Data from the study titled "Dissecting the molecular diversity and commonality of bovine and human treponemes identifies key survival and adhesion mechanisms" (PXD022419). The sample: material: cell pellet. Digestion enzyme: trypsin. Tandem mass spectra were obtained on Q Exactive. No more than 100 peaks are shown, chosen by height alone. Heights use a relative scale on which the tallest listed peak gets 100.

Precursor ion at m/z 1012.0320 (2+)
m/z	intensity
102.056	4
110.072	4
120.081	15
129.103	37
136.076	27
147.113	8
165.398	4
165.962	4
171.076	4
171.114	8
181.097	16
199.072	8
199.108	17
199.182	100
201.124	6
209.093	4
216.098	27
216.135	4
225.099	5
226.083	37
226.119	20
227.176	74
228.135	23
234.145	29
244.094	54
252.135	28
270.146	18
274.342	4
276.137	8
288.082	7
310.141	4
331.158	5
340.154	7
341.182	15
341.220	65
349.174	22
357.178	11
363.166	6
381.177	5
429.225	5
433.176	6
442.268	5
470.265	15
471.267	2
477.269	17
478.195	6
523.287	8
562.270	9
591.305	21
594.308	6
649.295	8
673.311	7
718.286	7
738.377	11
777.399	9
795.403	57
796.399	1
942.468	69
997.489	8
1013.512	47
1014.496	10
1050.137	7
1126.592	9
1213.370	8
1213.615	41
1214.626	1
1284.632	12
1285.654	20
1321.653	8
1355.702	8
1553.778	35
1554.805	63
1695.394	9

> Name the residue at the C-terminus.
K, lysine.

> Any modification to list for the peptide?
No modification to report.

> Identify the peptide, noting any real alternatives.
IINEPTAASLAFGFNKDSK, very strong

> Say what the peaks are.
199.182 (a2) | 227.176 (b2) | 942.468 (y8) | 341.220 (b3) | 795.403 (y7) | 244.094 (int(NE)) | 1213.615 (y11) | 129.103 (y1-H2O) | 226.083 (int(NE-H2O)) | 1553.778 (y15) | 234.145 (y2) | 252.135 (int(PTA-H2O)) | 216.098 (int(NE-CO)) | 228.135 (int(IN)) | 349.174 (y3) | 591.305 (y5) | 270.146 (int(PTA)) | 477.269 (y4) | 199.108 (int(PT)) | 181.097 (int(PT-H2O)) | 120.081 (imm. F) | 341.182 (int(PTAA)) | 470.265 (b4) | 357.178 (int(INE)) | 738.377 (y6) | 1126.592 (y10) | 777.399 (y15(2+)) | 1355.702 (y13) | 171.114 (int(PT-CO)) | 276.137 (int(AFG)) | 147.113 (y1) | 201.124 (int(SL)) | 442.268 (a4) | 331.158 (y3-H2O) | 102.056 (imm. E) | 216.135 (y2-H2O) | 471.267 (b4 isotope) | 1214.626 (y11 isotope)

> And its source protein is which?
Chaperone protein DnaK (dnaK, A0A0B7GVT9, Treponema phagedenis), residues 165 to 183 (other genes whose proteins hold it: 2).

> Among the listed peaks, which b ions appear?
b2, b3 and b4.